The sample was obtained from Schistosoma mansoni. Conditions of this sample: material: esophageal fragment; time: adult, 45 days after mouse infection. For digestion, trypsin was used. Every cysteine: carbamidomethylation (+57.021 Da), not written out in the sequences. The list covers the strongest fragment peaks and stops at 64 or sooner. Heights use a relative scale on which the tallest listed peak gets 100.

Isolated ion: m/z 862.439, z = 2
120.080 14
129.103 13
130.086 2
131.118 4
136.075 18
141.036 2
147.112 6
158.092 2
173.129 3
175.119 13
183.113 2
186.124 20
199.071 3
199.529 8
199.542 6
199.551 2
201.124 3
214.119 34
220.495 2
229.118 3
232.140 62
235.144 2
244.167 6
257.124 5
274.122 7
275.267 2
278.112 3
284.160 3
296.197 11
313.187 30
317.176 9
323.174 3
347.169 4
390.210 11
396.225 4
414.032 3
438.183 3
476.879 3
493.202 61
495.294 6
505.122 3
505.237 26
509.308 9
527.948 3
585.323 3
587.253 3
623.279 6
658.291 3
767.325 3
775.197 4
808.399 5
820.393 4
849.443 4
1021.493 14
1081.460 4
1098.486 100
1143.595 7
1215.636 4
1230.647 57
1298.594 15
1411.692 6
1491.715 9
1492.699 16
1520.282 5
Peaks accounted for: y1 +R 175.119 | y3 +SQ 390.210 | y4 +D 505.237 | y6 +FN(+0.98) 767.325 | y9 +PAY 1098.486 | y11 +TV 1298.594 | y12 +I 1411.692 | b2 +NV 214.119 | b3 +V 313.187 | y1-NH3 158.092 | y9-NH3 1081.460 | b5-H2O 509.308 | a2 186.124 | internal TV-CO 173.129 | internal TV-H2O 183.113 | internal TV 201.124 | imm(F) 120.080 | imm(Y) 136.075
Interpretation: NVVITVPAYFN(+0.98)DSQR, probability 98%
Formula: C77H118N20O25; Calculated monoisotopic mass: 1722.8577 Da; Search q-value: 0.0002; Observed mass: 1722.863 Da; Order taken from the database: N1-V2, T5-V6, P7-Y9, F10-N11, S13-Q14